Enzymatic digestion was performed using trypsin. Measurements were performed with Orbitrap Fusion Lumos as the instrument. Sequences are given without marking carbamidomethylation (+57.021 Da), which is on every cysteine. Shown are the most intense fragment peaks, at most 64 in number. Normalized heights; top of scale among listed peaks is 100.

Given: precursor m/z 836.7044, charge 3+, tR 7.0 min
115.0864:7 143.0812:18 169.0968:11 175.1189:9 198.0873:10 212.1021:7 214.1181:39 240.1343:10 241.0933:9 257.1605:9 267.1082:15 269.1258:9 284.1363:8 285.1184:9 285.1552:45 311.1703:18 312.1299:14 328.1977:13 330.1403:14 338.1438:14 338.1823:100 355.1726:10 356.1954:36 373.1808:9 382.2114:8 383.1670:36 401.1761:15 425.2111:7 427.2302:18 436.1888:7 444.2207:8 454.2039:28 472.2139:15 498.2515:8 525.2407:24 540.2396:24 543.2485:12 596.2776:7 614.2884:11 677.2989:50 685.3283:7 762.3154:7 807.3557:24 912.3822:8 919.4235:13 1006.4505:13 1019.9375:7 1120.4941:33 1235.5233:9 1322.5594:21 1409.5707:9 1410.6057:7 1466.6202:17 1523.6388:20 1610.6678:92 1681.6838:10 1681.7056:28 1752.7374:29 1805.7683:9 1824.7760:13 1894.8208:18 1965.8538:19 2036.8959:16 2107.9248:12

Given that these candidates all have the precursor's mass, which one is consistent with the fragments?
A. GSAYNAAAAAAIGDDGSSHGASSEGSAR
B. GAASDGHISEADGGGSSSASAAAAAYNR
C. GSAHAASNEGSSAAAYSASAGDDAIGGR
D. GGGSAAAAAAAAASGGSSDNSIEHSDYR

The answer is D. Matching the b and y ions to the spectrum gives 2 for A, 2 for B, 2 for C and 26 for D.

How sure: 99%
Annotated peaks: {"338.1823": "y2", "1610.6678": "y15", "677.2989": "y5", "285.1552": "int AAAA", "214.1181": "int AAA", "383.1670": "b6-H2O", "1120.4941": "y9", "1752.7374": "y17", "454.2039": "b7-H2O", "1681.7056": "y16", "540.2396": "y4", "525.2407": "b8-H2O", "1322.5594": "y11", "1523.6388": "y14", "1965.8538": "y20", "1894.8208": "y19", "143.0812": "int AA", "1466.6202": "y13", "2036.8959": "y21", "267.1082": "int EH", "401.1761": "b6", "472.2139": "b7", "312.1299": "b5-H2O", "330.1403": "b5", "919.4235": "y7", "1006.4505": "y8", "543.2485": "b8", "2107.9248": "y22", "614.2884": "b9", "373.1808": "a6", "1235.5233": "y10", "1805.7683": "y18-H2O", "241.0933": "b4-H2O", "175.1189": "y1", "444.2207": "a7", "912.3822": "y18^2", "762.3154": "y14^2", "115.0864": "int AA-CO", "596.2776": "b9-H2O", "685.3283": "b10", "1019.9375": "b25-NH3^2"}